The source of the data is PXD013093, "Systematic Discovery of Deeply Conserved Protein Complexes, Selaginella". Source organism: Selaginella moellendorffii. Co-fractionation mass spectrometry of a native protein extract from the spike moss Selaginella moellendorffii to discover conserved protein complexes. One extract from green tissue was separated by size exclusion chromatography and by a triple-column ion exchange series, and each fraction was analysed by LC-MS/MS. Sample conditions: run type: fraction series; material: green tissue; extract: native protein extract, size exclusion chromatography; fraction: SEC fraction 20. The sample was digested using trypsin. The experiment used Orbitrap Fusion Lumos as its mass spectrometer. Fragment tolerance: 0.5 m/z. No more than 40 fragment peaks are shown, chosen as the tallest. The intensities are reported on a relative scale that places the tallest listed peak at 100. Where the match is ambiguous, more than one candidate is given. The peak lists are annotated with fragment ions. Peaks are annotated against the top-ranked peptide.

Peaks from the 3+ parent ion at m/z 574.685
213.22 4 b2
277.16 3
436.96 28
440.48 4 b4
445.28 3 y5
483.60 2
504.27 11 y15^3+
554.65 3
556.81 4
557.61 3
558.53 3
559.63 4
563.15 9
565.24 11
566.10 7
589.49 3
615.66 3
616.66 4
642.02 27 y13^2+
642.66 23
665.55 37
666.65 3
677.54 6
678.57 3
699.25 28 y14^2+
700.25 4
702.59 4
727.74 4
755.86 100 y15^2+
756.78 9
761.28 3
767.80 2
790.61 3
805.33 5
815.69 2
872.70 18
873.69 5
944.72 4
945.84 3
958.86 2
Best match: LVLNPARPFVAVVAGAK
Confidence: 0.99
Mods: none
Chemical formula: C81H136N22O19
Theoretical neutral mass: 1721.0352 Da
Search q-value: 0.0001
Measured neutral mass: 1721.033 Da
Order not fixed by the main ion series: L1-V2, P5-V12, V13-K17